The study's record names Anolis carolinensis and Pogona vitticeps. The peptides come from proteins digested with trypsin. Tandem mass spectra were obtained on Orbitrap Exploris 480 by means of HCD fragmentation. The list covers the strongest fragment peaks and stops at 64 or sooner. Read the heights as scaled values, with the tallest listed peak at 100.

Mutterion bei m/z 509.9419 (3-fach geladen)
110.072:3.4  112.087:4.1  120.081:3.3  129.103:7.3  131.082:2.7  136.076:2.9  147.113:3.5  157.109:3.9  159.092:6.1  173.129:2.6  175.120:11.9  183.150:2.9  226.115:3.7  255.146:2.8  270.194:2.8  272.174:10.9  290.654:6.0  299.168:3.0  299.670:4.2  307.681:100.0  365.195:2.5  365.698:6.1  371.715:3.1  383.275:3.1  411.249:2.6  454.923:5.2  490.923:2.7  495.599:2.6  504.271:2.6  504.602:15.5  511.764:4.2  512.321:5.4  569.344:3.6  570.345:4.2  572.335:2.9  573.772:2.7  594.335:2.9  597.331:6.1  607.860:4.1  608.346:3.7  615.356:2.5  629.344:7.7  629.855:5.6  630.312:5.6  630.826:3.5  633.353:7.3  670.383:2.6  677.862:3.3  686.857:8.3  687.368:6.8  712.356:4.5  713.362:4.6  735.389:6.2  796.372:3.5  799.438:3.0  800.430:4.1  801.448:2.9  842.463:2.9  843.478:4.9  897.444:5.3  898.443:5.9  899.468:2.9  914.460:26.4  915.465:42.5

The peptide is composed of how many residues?
Length: 12 residues.

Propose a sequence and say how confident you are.
RLIEGTEDWRPR, confident

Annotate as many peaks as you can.
y1 = 175.120, y2 = 272.174, y4++ = 307.681, y5++ = 365.195, b2 = 270.194, b3 = 383.275, b4 = 512.321, b5 = 569.344, b6 = 670.383, b7 = 799.438, b8 = 914.460, y1-H2O = 157.109, y2-NH3 = 255.146, y3-NH3 = 411.249, y4-NH3 = 597.331, y4-NH3++ = 299.168, y5-NH3 = 712.356, b8-NH3 = 897.444, p-NH3+++ = 504.271, imm(R-NH3) = 112.087, imm(W) = 159.092, b8-NH3 isotope = 898.443

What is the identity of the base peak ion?
That's y4++ at m/z 307.681, in other words the last 4 residues (WRPR), charge 2+.

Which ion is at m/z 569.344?
m/z: 569.344 | Ion: b5 | Description: the first 5 residues (RLIEG), charge 1+

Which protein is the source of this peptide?
PDZ and LIM domain protein 7 (PDLIM7, A0ABM5FKV2, Pogona vitticeps), residues 209 to 220.

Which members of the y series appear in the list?
y1, y2, y4 and y5.